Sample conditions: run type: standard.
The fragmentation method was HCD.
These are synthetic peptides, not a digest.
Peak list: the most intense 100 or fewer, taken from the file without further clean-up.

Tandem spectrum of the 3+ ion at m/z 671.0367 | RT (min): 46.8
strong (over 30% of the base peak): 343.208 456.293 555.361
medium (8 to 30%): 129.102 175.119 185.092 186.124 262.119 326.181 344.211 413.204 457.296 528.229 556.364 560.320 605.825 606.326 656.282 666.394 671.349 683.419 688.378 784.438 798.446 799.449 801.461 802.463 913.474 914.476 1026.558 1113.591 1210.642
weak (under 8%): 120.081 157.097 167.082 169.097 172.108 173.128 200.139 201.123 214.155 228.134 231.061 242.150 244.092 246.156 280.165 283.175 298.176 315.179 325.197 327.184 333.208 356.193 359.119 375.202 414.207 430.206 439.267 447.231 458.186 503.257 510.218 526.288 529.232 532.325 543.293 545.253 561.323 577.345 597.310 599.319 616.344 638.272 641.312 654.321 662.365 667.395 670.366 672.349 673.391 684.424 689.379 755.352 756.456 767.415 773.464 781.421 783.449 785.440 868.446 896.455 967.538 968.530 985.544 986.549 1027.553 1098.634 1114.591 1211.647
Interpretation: GKFNLQLPSLDDQVIPAR
Probability correct: 0.99
Alternatives: none in contention
PTMs: none
Precursor mass error: -0.8 ppm
Neutral mass: 2010.088 Da
Fragment assignments: immonium F = 120.081, int PS-CO = 157.097, int PS-H2O = 167.082, b2-NH3+ = 169.097, y3++ = 172.108, int SL-CO = 173.128, y1+ = 175.119, int PS = 185.092, b2+ = 186.124, int NL-CO = 200.139, int SL = 201.123, int LQ-CO = 214.155, int NL = 228.134, int DD = 231.061, int LQ = 242.150, int DQ = 244.092, y2+ = 246.156, int FN = 262.119, int LPS-H2O = 280.165, int LPS = 298.176, b3-H2O+ = 315.179, y3-H2O+ = 325.197, y3-NH3+ = 326.181, y3-NH3+ M+1 = 327.184, y3+ = 343.208, y3+ M+1 = 344.211, int NLQ = 356.193, int DDQ = 359.119, int FNL = 375.202, int PSLD = 413.204, int PSLD M+1 = 414.207, b4-NH3+ = 430.206, y4-NH3+ = 439.267, b4+ = 447.231, y4+ = 456.293, y4+ M+1 = 457.296, int DDQV = 458.186, int PSLDD = 528.229, int PSLDD M+1 = 529.232, a5+ = 532.325, b5-NH3+ = 543.293, y5+ = 555.361, y5+ M+1 = 556.364, b5+ = 560.320, b5+ M+1 = 561.323, y11-NH3++ = 597.310, y11++ = 605.825, y11++ M+1 = 606.326, y12++ = 662.365, y6-NH3+ = 666.394, y6-NH3+ M+1 = 667.395, y6+ = 683.419, y6+ M+1 = 684.424, b6+ = 688.378, b6+ M+1 = 689.379, a7+ = 773.464, y7-NH3+ = 781.421, b7-H2O+ = 783.449, b7-NH3+ = 784.438, b7-NH3+ M+1 = 785.440, y7+ = 798.446, y7+ M+1 = 799.449, b7+ = 801.461, b7+ M+1 = 802.463, y8-NH3+ = 896.455, y8+ = 913.474, y8+ M+1 = 914.476, b9-H2O+ = 967.538, b9+ = 985.544, b9+ M+1 = 986.549, y9+ = 1026.558, y9+ M+1 = 1027.553, b10+ = 1098.634, y10+ = 1113.591, y10+ M+1 = 1114.591, y11+ = 1210.642, y11+ M+1 = 1211.647